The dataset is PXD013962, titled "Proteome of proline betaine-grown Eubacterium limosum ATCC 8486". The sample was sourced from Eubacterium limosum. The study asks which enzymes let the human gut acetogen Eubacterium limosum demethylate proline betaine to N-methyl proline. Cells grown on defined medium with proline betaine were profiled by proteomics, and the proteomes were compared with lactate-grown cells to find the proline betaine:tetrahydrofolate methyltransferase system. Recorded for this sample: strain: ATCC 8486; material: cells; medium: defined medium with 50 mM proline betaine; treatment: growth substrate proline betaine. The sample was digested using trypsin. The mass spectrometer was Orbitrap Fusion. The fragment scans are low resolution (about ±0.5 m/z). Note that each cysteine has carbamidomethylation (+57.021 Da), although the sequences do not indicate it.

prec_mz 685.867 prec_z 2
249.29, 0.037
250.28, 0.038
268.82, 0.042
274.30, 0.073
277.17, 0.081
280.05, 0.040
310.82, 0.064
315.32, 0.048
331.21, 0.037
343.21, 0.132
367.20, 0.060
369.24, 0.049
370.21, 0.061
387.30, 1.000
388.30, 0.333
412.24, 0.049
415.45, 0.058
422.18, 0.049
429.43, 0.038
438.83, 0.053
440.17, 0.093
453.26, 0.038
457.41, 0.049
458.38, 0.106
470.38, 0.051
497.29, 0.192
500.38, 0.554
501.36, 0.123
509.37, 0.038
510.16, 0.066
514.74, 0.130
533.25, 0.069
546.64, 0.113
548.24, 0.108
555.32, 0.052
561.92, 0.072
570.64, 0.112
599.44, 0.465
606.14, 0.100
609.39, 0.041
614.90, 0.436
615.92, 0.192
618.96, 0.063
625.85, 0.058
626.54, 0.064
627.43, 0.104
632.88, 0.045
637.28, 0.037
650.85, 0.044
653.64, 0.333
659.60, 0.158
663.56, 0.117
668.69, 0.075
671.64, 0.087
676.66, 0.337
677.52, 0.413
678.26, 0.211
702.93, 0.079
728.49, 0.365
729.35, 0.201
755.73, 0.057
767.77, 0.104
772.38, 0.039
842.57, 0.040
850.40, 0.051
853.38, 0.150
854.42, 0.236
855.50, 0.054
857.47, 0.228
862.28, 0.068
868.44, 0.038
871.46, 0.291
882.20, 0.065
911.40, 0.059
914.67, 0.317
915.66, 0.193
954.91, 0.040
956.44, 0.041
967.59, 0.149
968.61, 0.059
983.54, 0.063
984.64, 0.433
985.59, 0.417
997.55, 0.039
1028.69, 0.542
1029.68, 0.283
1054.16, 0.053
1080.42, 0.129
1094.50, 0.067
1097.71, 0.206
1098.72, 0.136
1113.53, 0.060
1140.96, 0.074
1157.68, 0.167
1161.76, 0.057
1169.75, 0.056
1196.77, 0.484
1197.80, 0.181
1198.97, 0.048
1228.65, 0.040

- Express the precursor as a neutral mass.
  It is 1369.719 Da, since (m/z − 1.00728) × 2 gives that value.

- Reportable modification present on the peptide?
  Negative.

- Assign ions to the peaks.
    274.30 y(2)
  387.30 y(3)
  500.38 y(4)
  599.44 y(5)
  728.49 y(6)
  857.47 y(7)
  914.67 y(8)
  1028.69 y(9)
  1157.68 y(10)
  1228.65 y(11)
  614.90 y(11)^2+
  343.21 b(4)
  457.41 b(5)
  772.38 b(8)
  871.46 b(9)
  984.64 b(10)
  1097.71 b(11)
  1196.77 b(12)
  369.24 y(3)-H2O
  606.14 y(11)-H2O^2+
  440.17 b(5)-NH3
  497.29 b(6)-NH3
  853.38 b(9)-H2O
  854.42 b(9)-NH3
  967.59 b(10)-NH3
  315.32 a(4)
  676.66 precursor-H2O^2+
  388.30 y(3) 13C
  501.36 y(4) 13C
  729.35 y(6) 13C
  855.50 b(9)-NH3 13C
  915.66 y(8) 13C
  968.61 b(10)-NH3 13C
  1029.68 y(9) 13C
  1098.72 b(11) 13C
  1197.80 b(12) 13C

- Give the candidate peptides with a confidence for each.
  AAAENGEEVILVR (99%)

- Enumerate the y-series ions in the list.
  y2, y3, y4, y5, y6, y7, y8, y9, y10 and y11.

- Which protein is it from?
  Pyruvate, phosphate dikinase (ppdK, A0ABT5UJH0), residues 415 to 427 (shared; other genes: 1).

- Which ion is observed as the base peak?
  m/z 387.30 is assigned as y(3), that is, the last 3 residues (LVR), charge 1+.